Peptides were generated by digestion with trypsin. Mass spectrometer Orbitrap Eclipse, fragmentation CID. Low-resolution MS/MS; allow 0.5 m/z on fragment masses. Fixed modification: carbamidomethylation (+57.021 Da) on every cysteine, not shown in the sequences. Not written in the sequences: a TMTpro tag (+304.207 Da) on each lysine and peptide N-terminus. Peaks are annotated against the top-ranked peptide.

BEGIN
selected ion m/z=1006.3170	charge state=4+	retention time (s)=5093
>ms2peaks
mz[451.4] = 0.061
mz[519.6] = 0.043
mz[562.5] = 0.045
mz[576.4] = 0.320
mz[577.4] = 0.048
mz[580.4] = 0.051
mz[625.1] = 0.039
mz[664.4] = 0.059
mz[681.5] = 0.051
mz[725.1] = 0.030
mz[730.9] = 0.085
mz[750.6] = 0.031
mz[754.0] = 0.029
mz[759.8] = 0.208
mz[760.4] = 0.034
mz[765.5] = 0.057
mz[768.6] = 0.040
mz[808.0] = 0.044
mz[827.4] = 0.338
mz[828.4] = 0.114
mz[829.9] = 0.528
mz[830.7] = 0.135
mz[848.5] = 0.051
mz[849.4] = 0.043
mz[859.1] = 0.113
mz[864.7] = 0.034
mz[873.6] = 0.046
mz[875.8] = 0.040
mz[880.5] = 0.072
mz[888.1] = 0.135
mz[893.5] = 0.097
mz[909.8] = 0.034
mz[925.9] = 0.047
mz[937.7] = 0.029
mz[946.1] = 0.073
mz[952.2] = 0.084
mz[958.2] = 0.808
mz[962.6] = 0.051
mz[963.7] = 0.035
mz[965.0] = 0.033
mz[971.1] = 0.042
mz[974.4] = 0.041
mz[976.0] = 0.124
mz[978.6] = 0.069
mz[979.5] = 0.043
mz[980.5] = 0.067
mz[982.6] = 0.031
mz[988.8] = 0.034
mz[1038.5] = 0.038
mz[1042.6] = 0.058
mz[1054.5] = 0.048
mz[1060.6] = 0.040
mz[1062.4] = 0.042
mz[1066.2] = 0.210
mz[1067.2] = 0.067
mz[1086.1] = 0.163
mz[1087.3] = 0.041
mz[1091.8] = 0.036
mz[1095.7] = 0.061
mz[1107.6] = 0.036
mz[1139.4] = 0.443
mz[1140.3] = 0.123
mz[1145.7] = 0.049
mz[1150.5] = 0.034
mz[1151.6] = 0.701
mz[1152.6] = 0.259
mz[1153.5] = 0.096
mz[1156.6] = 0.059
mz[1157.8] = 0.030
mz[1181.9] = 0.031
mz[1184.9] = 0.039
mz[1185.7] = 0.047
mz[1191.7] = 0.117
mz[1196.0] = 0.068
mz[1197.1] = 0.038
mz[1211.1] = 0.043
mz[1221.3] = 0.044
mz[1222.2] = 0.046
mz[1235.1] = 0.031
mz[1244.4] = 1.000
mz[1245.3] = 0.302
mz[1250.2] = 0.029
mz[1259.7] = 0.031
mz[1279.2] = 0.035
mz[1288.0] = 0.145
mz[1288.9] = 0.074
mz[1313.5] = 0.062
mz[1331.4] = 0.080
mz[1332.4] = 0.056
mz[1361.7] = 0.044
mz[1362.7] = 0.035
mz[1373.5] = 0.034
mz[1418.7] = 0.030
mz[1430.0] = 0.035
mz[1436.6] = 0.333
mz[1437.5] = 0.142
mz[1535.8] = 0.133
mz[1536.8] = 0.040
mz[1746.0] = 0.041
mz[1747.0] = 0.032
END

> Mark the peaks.
576.4 [y8^2+ or b9^2+], 580.4 [y2], 664.4 [b5], 759.8 [y16^3+], 765.5 [y4], 827.4 [b6], 828.4 [b6 isotope], 829.9 [y18^3+], 859.1 [y19^3+], 880.5 [y5], 888.1 [y20^3+], 958.2 [y22^3+], 1038.5 [b8], 1066.2 [y25^3+], 1139.4 [y16^2+], 1151.6 [y8 or b9], 1244.4 [y18^2+], 1288.0 [y19^2+], 1313.5 [b21^2+], 1331.4 [y20^2+], 1361.7 [b11], 1436.6 [y22^2+ or b23^2+], 1535.8 [b13], 1536.8 [b13 isotope], 1746.0 [b15], 1747.0 [b15 isotope]

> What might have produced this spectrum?
SSGGAYPNIPLSSPLPGVPKPVFATVDGQEK (very strong)

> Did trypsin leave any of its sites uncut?
No, none.